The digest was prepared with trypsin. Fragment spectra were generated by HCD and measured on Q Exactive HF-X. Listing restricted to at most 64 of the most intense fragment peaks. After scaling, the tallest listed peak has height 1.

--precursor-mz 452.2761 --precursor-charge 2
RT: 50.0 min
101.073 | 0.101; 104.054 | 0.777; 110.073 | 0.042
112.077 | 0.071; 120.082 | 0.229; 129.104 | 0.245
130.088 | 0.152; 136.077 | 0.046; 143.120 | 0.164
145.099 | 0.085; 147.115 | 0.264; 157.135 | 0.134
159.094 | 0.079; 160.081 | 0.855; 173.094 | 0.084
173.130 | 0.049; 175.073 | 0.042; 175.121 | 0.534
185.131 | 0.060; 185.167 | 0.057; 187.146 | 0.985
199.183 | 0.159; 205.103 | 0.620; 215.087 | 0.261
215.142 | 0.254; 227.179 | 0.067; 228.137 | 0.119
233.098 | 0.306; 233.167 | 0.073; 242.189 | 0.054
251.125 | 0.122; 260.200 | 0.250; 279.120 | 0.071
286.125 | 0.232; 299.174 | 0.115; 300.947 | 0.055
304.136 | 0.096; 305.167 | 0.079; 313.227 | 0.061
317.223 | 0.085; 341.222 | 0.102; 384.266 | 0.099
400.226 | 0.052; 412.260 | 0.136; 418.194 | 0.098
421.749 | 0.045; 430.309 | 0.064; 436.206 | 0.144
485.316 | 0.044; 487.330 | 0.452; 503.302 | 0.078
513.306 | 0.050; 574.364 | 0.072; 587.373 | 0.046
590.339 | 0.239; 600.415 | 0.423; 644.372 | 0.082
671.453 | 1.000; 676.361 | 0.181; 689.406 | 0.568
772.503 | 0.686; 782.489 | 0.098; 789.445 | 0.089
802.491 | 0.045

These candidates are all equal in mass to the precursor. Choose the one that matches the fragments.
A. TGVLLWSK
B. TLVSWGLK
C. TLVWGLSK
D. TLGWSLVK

Answer: B

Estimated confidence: 0.99
Fragment assignments:
- y1-H2O, 129.104
- y1-NH3, 130.088
- y1, 147.115
- imm(W), 159.094
- a2, 187.146
- b2, 215.142
- y2-H2O, 242.189
- y2, 260.200
- y3, 317.223
- y4, 503.302
- y5, 590.339
- y6, 689.406
- y7, 802.491